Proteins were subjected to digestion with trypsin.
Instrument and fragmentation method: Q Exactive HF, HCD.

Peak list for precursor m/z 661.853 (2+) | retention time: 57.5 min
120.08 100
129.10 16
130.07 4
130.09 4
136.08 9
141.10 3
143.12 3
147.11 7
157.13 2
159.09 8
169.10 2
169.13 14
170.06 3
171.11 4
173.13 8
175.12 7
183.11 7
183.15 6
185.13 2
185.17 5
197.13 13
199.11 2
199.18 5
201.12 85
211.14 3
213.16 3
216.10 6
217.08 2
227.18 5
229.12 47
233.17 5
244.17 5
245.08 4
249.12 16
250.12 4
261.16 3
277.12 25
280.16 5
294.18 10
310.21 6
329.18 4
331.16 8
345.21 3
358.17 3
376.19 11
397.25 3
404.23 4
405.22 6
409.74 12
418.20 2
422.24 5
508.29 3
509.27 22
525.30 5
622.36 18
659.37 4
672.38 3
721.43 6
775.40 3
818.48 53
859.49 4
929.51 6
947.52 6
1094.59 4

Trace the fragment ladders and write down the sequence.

The precursor at m/z 661.853, charge 2+, has a neutral mass of 1321.691 Da.

y fragments, read from the C-terminus, starting with one water and one proton (19.018):
y1 147.11: +128.09 = K
y2 294.18: +147.07 = F
y3 422.24: +128.06 = Q
y4 509.27: +87.03 = S
y5 622.36: +113.09 = L/I
y6 721.43: +99.07 = V
y7 818.48: +97.05 = P
y8 947.52: +129.04 = E
y9 1094.59: +147.07 = F
Interval from the last y ion to the full peptide (MH+): 228.11 = possibly D + L/I, or E + V, or M + P (order not shown)

From a start of one proton (1.007), the b ions read from the N-terminal end:
b2 229.12: +228.11 = possibly D + L/I, or E + V, or M + P (order not shown)
b3 376.19: +147.07 = F

Together the steps give [gap 228.11]FEPVLSQFK, with each open stretch written as its mass. Leu and Ile weigh the same, so both are written L.

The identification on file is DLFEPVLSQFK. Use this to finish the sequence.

228.11 = DL (calculated 228.111)
Whole peptide: calculated 1321.692 Da, measured 1321.691.

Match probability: 99%
Matched peaks: 120.08 Imm-F | 129.10 y1-H2O | 130.09 y1-NH3 | 147.11 y1 | 169.13 internal-PV-CO | 185.17 internal-VL-CO | 197.13 internal-PV | 201.12 a2 | 213.16 internal-VL | 216.10 internal-SQ | 229.12 b2 | 233.17 internal-LF-CO | 249.12 internal-FE-CO | 261.16 internal-LF | 277.12 internal-FE | 294.18 y2 | 310.21 internal-PVL | 329.18 internal-LSQ | 376.19 b3 | 397.25 internal-PVLS | 404.23 y3-H2O | 405.22 y3-NH3 | 409.74 y7 2+ | 422.24 y3 | 509.27 y4 | 525.30 internal-PVLSQ | 622.36 y5 | 721.43 y6 | 818.48 y7 | 929.51 y8-H2O | 947.52 y8 | 1094.59 y9